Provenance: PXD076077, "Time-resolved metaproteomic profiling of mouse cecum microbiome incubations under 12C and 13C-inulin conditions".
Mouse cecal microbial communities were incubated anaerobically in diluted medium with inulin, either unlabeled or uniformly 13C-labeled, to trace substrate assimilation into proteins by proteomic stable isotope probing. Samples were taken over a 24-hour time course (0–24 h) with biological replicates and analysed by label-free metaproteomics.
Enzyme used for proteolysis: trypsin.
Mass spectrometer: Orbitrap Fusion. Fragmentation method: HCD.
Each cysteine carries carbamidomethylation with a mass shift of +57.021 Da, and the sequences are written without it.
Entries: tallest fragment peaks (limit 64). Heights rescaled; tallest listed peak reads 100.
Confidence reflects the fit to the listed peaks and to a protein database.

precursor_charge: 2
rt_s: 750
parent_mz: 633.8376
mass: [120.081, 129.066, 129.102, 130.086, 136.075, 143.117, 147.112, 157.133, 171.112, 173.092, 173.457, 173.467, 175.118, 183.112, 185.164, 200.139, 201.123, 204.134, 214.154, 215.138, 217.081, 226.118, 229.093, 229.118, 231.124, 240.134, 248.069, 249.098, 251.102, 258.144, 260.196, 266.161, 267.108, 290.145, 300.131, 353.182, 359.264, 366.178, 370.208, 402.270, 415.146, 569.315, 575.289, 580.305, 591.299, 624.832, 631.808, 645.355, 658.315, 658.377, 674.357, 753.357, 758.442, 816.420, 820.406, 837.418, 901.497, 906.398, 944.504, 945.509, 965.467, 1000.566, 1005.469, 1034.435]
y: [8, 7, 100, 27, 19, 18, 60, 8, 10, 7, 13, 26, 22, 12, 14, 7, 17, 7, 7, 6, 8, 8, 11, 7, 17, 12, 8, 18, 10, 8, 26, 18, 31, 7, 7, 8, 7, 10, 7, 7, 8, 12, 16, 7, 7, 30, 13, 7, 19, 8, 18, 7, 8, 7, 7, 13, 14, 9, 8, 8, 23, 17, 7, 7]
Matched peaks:
147.11: y1 +K
260.20: y2 +L
359.26: y3 +V
658.38: y6 +PSD
901.50: y8 +DK
1000.57: y9 +V
569.32: y10 2+ +H
267.11: b2 +EH
366.18: b3 +V
129.10: y1-H2O
130.09: y1-NH3
249.10: b2-H2O
624.83: precursor-H2O 2+
Match: EHVDKPSDVLK
Estimated probability: 99%
Modified residues: none; Formula: C55H91N15O19; Monoisotopic mass: 1265.6616 Da; Error: -0.7 ppm; Bond coverage: 7 of 10; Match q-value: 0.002; Stretches of unproven order: D4-K5, P6-D8